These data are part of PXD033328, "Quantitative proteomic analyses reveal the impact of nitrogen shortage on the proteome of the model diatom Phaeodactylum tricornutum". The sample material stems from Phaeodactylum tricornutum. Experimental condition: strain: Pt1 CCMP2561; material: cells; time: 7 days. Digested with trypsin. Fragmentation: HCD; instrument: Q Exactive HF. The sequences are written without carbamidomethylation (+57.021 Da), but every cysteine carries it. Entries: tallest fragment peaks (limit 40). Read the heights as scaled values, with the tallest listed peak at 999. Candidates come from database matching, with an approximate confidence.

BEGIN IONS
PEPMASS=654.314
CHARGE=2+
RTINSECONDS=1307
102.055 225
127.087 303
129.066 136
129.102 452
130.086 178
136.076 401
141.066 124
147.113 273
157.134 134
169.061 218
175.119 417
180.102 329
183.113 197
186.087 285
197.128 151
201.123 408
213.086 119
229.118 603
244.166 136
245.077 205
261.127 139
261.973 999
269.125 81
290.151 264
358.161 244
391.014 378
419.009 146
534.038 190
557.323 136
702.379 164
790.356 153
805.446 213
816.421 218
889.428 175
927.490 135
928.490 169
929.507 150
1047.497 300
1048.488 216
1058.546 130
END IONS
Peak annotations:
mz,ion
102.06,immonium E
175.12,y1
197.13,b2-CH4SO
261.13,b2
290.15,a3
790.36,y6
889.43,y7
1047.50,y9
Candidate: IM[+15.9949]GTVEEEVER, probability 0.90
Elemental formula: C53H90N14O22S | Intensity explained: 18% | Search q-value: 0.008 | Protein: AAA+ ATPase domain-containing protein (PHATRDRAFT_17504, B7FPI1) | Position in protein: 590-600 | Protein's organism: Phaeodactylum tricornutum | Precursor neutral mass: 1306.613 Da | Order not shown by the fragments: I1-M2, G3-T4, E6-E10